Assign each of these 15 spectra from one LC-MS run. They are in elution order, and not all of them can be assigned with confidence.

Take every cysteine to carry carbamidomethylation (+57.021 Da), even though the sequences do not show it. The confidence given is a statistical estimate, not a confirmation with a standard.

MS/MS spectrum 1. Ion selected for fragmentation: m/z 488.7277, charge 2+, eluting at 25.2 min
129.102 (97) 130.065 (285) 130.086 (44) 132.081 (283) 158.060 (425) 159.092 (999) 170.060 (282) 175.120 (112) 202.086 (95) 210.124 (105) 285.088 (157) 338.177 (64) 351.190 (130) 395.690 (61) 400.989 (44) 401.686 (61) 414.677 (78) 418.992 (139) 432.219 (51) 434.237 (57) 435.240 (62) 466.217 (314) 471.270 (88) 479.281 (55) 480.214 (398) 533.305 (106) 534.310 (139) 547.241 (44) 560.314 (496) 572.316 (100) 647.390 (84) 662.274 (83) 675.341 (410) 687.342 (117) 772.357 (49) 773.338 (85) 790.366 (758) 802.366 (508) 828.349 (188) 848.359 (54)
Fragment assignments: y4 = 560.314, y5 = 675.341, y5++ = 338.177, y6 = 790.366, y6++ = 395.690, y1-H2O = 129.102, y1-NH3 = 130.086, y6-H2O = 772.357, y6-NH3 = 773.338, parent-NH3++ = 480.214, immonium W = 159.092
Possible sequences:
1. WDDQREK (0.60)

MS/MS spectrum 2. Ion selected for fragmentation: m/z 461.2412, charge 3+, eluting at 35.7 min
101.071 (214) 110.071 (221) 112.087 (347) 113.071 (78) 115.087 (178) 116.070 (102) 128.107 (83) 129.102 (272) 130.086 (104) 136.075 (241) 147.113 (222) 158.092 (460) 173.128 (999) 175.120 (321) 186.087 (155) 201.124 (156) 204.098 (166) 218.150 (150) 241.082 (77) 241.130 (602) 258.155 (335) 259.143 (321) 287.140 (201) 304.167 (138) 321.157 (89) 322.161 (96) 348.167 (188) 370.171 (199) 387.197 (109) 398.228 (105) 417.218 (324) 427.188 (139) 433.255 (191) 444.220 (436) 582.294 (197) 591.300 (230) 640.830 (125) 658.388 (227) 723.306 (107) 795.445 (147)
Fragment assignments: y1 = 147.113, y2 = 218.150, y6 = 658.388, y7 = 795.445, y7++ = 398.228, y10++ = 591.300, y11++ = 640.830, b2 = 201.124, y1-H2O = 129.102, y1-NH3 = 130.086, y10-H2O++ = 582.294, a2 = 173.128, immonium Q = 101.071, immonium H = 110.071
Possible sequences:
1. TVEEQHAQLQAK (0.90)
Mass error: +1.5 ppm | From protein: EH domain-containing and endocytosis protein 1 (EDE1, P34216)

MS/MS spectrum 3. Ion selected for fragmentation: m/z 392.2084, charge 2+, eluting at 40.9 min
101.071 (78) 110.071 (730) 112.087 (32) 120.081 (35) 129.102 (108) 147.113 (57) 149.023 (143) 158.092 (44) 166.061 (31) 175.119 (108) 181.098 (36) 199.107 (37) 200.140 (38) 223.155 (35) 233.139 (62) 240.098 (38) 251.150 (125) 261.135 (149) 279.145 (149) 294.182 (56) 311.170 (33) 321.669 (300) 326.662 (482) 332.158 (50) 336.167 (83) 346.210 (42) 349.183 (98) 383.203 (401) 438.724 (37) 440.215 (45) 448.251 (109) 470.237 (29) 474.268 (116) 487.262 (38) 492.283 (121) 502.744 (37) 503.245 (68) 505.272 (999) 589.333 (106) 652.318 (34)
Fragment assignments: no assignments
Possible sequences: none found

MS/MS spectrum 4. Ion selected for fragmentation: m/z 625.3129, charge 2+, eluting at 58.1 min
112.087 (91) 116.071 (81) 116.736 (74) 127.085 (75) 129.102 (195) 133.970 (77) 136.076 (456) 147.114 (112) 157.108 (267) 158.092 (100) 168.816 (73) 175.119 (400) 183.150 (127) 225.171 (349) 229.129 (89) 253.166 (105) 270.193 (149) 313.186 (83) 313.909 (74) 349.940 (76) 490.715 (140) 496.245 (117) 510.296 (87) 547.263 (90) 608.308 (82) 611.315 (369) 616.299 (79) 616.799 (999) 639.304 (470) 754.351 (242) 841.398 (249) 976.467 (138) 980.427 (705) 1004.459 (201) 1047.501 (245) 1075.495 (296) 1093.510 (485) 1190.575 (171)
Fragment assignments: no assignments
Possible sequences: unassigned

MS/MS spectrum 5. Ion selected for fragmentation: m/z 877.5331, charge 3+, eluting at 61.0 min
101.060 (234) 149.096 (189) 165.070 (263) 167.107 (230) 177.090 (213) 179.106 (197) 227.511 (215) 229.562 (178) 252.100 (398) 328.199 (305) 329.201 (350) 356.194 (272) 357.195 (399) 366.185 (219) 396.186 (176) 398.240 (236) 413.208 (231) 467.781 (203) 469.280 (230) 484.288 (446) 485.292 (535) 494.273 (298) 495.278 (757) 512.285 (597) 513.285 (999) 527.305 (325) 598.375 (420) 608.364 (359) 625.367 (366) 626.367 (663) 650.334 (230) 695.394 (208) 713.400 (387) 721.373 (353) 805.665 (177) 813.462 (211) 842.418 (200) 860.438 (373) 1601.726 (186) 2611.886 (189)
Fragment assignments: no assignments
Possible sequences: none found

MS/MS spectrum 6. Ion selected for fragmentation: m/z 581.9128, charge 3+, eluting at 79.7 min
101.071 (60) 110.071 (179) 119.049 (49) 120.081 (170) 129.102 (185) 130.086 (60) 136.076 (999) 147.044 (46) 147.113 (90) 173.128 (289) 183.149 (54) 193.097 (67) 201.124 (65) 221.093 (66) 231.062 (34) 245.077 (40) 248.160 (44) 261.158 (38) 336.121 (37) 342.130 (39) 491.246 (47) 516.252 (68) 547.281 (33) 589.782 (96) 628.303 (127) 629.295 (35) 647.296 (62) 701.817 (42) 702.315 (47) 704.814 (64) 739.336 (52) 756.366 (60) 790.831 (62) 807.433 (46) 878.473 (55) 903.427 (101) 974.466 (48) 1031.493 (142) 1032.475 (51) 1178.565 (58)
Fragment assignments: no assignments
Possible sequences: unknown

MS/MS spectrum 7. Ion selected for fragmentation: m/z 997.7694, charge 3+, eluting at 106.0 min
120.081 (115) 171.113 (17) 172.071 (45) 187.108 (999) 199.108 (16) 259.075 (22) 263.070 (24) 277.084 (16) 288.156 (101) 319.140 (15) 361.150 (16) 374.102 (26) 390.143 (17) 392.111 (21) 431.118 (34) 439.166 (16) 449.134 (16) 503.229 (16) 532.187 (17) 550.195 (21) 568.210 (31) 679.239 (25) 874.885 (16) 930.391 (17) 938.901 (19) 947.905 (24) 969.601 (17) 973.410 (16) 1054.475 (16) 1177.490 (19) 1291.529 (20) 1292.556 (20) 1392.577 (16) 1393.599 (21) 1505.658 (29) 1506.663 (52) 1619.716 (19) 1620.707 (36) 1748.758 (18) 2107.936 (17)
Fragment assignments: no assignments
Possible sequences: no peptide assigned

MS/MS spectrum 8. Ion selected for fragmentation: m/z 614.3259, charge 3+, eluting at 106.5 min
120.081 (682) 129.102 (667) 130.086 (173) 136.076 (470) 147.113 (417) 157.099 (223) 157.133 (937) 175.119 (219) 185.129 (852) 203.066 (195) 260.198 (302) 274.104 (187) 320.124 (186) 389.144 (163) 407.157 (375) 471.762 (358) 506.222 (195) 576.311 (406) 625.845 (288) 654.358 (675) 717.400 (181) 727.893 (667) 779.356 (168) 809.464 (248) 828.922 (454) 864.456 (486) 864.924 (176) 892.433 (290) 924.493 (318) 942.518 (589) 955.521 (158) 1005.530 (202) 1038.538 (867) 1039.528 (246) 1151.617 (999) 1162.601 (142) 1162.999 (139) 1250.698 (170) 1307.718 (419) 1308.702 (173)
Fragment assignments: no assignments
Possible sequences: unknown

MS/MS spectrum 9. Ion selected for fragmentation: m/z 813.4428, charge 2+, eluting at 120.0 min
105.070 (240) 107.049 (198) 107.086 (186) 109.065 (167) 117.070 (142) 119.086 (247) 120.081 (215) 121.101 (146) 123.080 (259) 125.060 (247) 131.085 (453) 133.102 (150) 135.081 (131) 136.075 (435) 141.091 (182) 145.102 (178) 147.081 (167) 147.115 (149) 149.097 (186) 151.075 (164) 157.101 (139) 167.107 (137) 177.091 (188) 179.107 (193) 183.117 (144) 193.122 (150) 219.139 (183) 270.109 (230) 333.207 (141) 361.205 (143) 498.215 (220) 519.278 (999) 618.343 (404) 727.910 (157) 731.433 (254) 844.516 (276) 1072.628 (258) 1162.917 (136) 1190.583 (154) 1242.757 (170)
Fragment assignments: y1 = 147.115, y5 = 519.278, y6 = 618.343, y7 = 731.433, y8 = 844.516, y10 = 1072.628, y14++ = 727.910, int PDG = 270.109
Possible sequences:
1. GNPDGLDLLIVPTSSK (0.45)
2. GNPDGLDILIVPTSSK (0.45)
Mass alone cannot separate the I and L versions.

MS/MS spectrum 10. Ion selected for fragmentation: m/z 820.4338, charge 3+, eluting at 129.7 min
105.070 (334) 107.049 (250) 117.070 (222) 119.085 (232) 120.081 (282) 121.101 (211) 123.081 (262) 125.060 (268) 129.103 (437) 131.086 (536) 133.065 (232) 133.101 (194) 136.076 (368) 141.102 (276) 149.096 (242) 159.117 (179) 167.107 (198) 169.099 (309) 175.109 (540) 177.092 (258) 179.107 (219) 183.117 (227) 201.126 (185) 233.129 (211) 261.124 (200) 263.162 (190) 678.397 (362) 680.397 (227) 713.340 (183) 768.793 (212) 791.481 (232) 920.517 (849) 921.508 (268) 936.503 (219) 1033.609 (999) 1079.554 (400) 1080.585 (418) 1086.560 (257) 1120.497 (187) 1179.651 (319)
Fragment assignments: no assignments
Possible sequences: none found

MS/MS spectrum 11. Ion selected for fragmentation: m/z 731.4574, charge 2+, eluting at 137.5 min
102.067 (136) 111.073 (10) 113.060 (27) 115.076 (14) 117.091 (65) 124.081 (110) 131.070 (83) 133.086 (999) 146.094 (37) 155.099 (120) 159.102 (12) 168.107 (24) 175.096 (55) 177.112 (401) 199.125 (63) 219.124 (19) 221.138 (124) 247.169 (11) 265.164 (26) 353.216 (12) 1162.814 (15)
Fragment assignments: no assignments
Possible sequences: not identified

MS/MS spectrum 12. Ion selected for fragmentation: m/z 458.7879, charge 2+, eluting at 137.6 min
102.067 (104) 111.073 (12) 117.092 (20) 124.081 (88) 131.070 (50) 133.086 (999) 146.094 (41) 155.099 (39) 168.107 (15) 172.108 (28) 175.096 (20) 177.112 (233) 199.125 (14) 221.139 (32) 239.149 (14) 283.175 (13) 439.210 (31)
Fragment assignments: no assignments
Possible sequences: unassigned

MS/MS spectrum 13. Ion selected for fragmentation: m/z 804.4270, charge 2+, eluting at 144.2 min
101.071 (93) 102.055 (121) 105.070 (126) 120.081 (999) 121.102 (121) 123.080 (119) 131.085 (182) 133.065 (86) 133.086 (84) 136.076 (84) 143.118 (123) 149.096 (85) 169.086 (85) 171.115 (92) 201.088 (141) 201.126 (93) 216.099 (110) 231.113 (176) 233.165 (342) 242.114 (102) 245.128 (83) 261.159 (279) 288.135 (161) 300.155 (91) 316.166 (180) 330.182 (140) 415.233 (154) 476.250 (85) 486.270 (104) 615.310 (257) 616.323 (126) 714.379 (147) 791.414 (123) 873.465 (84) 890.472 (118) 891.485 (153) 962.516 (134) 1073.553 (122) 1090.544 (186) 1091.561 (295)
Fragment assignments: no assignments
Possible sequences: no reliable match

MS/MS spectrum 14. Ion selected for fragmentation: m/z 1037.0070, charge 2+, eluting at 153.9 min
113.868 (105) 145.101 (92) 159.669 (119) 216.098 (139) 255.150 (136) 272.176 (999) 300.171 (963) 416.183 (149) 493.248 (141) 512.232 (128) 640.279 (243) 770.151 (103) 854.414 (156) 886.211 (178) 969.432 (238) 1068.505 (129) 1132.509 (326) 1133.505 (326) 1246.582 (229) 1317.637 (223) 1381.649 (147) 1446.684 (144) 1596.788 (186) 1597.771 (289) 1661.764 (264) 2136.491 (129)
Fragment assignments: y4 = 493.248, y5 = 640.279, y7 = 854.414, y8 = 969.432, y9 = 1132.509, b2 = 300.171, y9-CH4SO = 1068.505, a2 = 272.176, int SQ = 216.098, y9 iso1 = 1133.505
Possible sequences:
1. WLISQEAIYDTIM(ox)NMTK (0.75)
2. WLISQEAIYDTIMNM(ox)TK (0.10)
The site of the modification is ambiguous.
From protein: ATP synthase subunit a (ATP6, P00854)

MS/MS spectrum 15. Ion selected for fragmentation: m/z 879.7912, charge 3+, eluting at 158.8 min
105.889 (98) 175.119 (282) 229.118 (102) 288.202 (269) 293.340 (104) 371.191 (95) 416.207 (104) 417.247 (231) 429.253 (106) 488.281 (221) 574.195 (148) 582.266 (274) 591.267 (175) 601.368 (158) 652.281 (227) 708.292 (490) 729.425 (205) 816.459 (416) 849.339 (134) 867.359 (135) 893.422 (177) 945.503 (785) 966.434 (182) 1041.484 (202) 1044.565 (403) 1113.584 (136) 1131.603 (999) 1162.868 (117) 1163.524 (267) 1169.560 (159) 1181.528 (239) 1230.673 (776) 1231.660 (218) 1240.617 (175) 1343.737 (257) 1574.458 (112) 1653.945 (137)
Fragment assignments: no assignments
Possible sequences: not identified

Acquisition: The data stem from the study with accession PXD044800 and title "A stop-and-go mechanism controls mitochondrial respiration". The specimen is from Saccharomyces cerevisiae. Recorded for this sample: material: mitochondria. Digestion enzyme: trypsin. Instrument for these spectra: Orbitrap Exploris 480.